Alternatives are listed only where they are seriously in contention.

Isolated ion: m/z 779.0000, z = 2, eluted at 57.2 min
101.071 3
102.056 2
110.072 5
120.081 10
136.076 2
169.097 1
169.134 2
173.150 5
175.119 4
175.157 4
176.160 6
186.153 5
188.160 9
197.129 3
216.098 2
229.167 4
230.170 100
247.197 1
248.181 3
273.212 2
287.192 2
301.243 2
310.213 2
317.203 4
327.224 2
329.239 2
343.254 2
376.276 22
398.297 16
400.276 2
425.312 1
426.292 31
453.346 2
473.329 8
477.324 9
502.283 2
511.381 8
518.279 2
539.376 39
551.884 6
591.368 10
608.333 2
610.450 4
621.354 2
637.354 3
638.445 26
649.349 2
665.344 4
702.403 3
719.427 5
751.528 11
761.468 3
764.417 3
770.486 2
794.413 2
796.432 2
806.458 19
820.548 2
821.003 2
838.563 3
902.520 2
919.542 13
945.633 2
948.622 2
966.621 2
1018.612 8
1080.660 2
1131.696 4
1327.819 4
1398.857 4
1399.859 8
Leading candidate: [+229.1629]-PVLVLSQNTK[+229.1629], 99%
Calculated mass: 1555.9703 Da
Precursor error: +9.7 ppm
Order not shown by the fragments: none
Peak labels:
376.276: y1
477.324: y2
591.368: y3
719.427: y4
806.458: y5
919.542: y6
1018.612: y7
1131.696: y8
327.224: b1
426.292: b2
539.376: b3
638.445: b4
751.528: b5
838.563: b6
966.621: b7
1080.660: b8
702.403: y4-NH3
902.520: y6-NH3
820.548: b6-H2O
398.297: a2
511.381: a3
610.450: a4
770.486: precursor-NH3++
216.098: SQ internal
425.312: VLVL internal
101.071: imm Q
230.170: tag ion

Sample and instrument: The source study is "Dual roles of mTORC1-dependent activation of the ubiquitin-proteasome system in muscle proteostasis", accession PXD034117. The biological material was derived from Mus musculus. Recorded for this sample: material: skeletal muscle. Proteins were proteolysed with trypsin. Which instrument? Q Exactive HF.